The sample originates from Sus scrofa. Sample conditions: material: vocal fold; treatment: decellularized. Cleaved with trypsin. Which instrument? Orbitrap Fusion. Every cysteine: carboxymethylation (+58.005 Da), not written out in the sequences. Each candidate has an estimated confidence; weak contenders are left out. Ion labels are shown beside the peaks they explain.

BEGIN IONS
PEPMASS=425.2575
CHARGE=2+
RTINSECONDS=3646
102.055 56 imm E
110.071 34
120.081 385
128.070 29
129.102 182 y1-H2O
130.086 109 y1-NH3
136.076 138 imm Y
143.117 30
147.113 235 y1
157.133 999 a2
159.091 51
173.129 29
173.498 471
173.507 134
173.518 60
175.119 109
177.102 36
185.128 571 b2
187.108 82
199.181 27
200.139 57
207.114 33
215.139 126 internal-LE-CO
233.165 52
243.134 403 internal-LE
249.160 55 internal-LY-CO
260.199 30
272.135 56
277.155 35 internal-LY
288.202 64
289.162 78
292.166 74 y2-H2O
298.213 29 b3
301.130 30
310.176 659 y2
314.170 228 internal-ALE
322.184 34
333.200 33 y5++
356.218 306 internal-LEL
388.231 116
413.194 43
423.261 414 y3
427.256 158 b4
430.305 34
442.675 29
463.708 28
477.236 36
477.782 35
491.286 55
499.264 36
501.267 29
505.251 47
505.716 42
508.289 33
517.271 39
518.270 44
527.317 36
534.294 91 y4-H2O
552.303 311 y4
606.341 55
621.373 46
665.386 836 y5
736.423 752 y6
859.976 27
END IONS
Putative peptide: LALELYK (prob. 95%)
Elemental formula: C41H68N8O11 | Calculated mass: 848.5008 Da | Error: -0.4 ppm | Backbone bonds with an ion: 6 of 6 | Stretches of unproven order: none